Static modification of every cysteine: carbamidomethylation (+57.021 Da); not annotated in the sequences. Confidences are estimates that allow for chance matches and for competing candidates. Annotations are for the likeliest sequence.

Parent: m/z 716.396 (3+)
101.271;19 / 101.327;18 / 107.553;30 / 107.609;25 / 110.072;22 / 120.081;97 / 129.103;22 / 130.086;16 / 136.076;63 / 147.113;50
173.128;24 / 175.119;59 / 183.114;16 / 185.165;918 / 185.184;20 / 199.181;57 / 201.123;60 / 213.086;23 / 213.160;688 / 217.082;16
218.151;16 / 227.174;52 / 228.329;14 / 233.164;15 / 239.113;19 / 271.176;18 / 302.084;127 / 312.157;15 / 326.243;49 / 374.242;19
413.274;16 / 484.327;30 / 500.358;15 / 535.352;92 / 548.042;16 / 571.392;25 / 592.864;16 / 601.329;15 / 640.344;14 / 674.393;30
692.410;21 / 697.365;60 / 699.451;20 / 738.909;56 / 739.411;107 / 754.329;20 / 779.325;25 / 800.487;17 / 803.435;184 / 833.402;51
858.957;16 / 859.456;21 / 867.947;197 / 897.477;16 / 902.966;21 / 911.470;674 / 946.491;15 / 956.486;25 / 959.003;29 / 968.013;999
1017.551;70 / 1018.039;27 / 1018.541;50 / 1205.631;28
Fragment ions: imm(Y) 136.076, int(IS-CO) 173.128, y1 175.119, int(IS-H2O) 183.114, a2 185.165, int(IS) 201.123, b2 213.160, int(SE) 217.082, y2-NH3 271.176, b3 326.243, b4 413.274, y4 500.358, y9++ 535.352, y5 571.392, y10++ 592.864, y11++ 674.393, y6 699.451, y12++ 738.909, y7 800.487, y13++ 803.435, y14-H2O++ 858.957, y14-NH3++ 859.456, y14++ 867.947, y15-NH3++ 902.966, y15++ 911.470, y16-H2O++ 959.003, y16++ 968.013, y17++ 1017.551
Peptide candidates:
- LVISEEEYDRITQALVIR - confident
Theoretical neutral mass: 2146.1634 Da | Intensity explained: 79% | Backbone bonds with an ion: 14 of 17 | Measured neutral mass: 2146.166 Da

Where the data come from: This sample is of Arabidopsis thaliana origin. Sample conditions: strain: Columbia-0; genotype: wild type. Protein cleavage by trypsin. Instrument: Q Exactive HF; fragmentation: HCD.